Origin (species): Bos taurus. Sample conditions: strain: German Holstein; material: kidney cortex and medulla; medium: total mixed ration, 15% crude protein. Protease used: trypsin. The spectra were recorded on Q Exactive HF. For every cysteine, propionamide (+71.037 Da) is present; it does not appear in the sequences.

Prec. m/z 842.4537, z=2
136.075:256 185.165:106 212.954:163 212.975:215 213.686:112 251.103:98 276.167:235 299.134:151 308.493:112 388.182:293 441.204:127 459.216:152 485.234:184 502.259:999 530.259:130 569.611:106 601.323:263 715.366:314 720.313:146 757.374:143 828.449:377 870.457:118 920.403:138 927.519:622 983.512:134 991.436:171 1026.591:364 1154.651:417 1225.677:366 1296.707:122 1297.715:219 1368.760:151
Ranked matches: {"STQAAAQVVLNVPETR": "99%"}
Formula: C71H122N22O25; Theoretical neutral mass: 1682.8951 Da; Explained intensity: 70%; Backbone bonds with an ion: 10 of 15; Species: Bos taurus; Measured neutral mass: 1682.893 Da; Residues the ladder does not order: S1-A4, P13-E14, T15-R16
Ion assignments:
276.17 → y2
502.26 → y4
601.32 → y5
715.37 → y6
828.45 → y7
927.52 → y8
1026.59 → y9
1154.65 → y10
1225.68 → y11
1296.71 → y12
388.18 → b4
459.22 → b5
530.26 → b6
757.37 → b8
485.23 → y4-NH3
299.13 → b3-H2O
441.20 → b5-H2O